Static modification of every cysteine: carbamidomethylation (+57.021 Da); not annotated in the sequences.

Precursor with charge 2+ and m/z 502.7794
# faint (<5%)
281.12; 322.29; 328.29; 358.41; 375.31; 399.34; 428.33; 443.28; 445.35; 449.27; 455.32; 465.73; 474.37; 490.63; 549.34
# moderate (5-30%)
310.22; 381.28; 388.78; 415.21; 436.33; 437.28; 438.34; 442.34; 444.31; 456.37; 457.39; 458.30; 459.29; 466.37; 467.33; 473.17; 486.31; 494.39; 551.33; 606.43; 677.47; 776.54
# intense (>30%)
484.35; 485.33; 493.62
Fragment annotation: b3-H2O (310.22) | y2 (322.29) | b3 (328.29) | b4-H2O (381.28) | y7^2+ (388.78) | b4 (399.34) | a5 (428.33) | y3 (436.33) | y3 13C (437.28) | b5-H2O or y8^2+ (438.34) | b5 (456.37) | p-H2O^2+ (493.62) | y4 (549.34) | b6-H2O (551.33) | y5 (606.43) | y6 (677.47) | y7 (776.54)
Candidate sequences:
1) Q(deam)VVAGLNFR, almost certain
Elemental formula: C45H73N13O13 | Calculated monoisotopic mass: 1003.5451 Da | Bonds covered: 6 of 8 | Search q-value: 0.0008 | Protein match: Kininogen-1 (KNG1, P01042) | Protein's organism: Homo sapiens | Residues whose order the peaks leave open: Q1-V2, F8-R9

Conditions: Derived from Homo sapiens. Recorded for this sample: material: carotid atherosclerotic plaque tissue; clinical group: carotid atherosclerosis; method: SDS-PAGE in-gel tryptic digest, label-free LC-MS/MS; fraction: gel band 9. The proteins had been digested by trypsin. Fragmentation was carried out by CID. Low-resolution MS/MS; allow 0.5 m/z on fragment masses.